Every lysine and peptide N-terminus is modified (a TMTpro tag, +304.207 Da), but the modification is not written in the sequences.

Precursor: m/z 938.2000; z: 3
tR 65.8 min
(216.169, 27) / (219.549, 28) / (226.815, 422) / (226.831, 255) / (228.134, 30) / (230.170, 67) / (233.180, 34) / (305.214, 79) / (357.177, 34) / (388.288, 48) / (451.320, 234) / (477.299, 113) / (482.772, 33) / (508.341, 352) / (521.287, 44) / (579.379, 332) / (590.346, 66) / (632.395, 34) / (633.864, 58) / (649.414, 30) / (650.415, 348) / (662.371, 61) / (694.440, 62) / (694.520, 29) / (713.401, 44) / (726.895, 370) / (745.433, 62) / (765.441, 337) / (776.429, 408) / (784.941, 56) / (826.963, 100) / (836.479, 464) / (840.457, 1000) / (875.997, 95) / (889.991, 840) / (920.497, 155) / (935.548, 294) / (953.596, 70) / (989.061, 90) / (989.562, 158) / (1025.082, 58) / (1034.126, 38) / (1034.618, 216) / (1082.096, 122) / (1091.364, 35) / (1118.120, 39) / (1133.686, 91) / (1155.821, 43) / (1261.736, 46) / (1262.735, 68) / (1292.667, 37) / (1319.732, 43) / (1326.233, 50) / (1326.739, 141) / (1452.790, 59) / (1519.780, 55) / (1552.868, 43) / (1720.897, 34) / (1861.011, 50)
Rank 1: SEKPESGEVQVVVADAAGK
Reliability: 99%
Explained intensity: 75%
Bond coverage: 16 of 18
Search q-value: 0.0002
From protein: Protein translocase subunit SecD (secD, Q6MKZ2)
Residues: 90-108
Matched peaks:
451.320  y(1)
508.341  y(2)
579.379  y(3)
650.415  y(4)
765.441  y(5)
836.479  y(6)
935.548  y(7)
1034.618  y(8)
1133.686  y(9)
1261.736  y(10)
745.433  y(12)^2
521.287  b(2)
953.596  b(3)
477.299  b(3)^2
590.346  b(5)^2
633.864  b(6)^2
662.371  b(7)^2
1452.790  b(8)
726.895  b(8)^2
776.429  b(9)^2
840.457  b(10)^2
889.991  b(11)^2
989.061  b(13)^2
1082.096  b(15)^2
1861.011  b(12)-NH3
228.134  int VQ
357.177  int EVQ
305.214  tag ion
989.562  b(13)^2 isotope
1262.735  y(10) isotope

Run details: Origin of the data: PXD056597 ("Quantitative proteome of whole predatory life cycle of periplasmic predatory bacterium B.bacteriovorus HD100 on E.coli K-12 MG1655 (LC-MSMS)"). The sample was obtained from Bdellovibrio bacteriovorus HD100. Sample details: strain: HD100 and K-12 MG1655; material: cell pellet; genotype: wild type; medium: Ca/HEPES buffer. Enzymatic digestion was performed using trypsin. The spectra were recorded on Orbitrap Fusion Lumos.